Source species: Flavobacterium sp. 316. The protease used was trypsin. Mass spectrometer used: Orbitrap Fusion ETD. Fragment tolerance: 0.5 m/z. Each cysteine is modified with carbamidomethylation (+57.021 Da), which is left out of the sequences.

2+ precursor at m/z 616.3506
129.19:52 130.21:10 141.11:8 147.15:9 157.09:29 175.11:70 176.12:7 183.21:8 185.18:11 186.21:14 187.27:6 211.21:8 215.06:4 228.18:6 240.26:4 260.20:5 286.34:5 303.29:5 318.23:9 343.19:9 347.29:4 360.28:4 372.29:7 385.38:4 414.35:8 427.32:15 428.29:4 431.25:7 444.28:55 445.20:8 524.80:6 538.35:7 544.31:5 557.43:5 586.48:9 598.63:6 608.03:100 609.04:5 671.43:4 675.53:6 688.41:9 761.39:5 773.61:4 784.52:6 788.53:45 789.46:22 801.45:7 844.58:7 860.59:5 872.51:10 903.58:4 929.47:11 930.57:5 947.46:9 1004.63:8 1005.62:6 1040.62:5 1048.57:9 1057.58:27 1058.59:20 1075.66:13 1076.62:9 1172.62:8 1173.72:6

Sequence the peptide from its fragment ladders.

The precursor appears at m/z 616.3506 with charge 2+; its neutral mass is 1230.687 Da.

y series, C-terminal end first, starting from the mass of water plus a proton (19.018):
y1 175.11: +156.09 = R
y2 303.29: +128.18 = K/Q
y3 360.28: +56.99 = G
y4 431.25: +70.97 = A
y5 544.31: +113.06 = L/I
y6 675.53: +131.22 = M
y7 788.53: +113.00 = L/I
y8 903.58: +115.05 = D
y9 1004.63: +101.05 = T
y10 1075.66: +71.03 = A
What remains between the final y ion and the whole peptide (MH+)? 156.03 = R

The b series is read from the N-terminus and starts from a proton (1.007):
b2 228.18: +227.17 = perhaps A + R, or K/Q + V, or L/I + N (order unknown)
b4 444.28: +216.10 = perhaps D + T, or E + S (order unknown)
b5 557.43: +113.15 = L/I
b6 688.41: +130.98 = M
b7 801.45: +113.04 = L/I
b8 872.51: +71.06 = A
b9 929.47: +56.96 = G
b10 1057.58: +128.11 = K/Q
Subtracting water and the last b ion from MH+: 156.10 = R

The spectrum is assigned to RATDLMLAGKR, calculated mass 1230.687 Da. The ladders do not distinguish L from I or K from Q.

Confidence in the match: 99%
Assignments: 175.11 y1, 444.28 b4, 129.19 a1, 788.53 y7, 157.09 y1-H2O, 1057.58 b10, 789.46 y7 M+1, 427.32 b4-NH3, 1075.66 y10, 929.47 b9, 872.51 b8, 343.19 y3-NH3, 1076.62 y10 M+1, 688.41 b6, 414.35 y4-NH3, 1004.63 y9, 445.20 b4 M+1, 211.21 b2-NH3, 431.25 y4, 844.58 a8, 538.35 y10++, 801.45 b7, 675.53 y6, 228.18 b2, 1005.62 y9 M+1, 784.52 b7-NH3, 1040.62 b10-NH3, 544.31 y5, 930.57 b9 M+1, 557.43 b5, 303.29 y2, 671.43 b6-NH3, 903.58 y8, 360.28 y3, 428.29 b4-NH3 M+1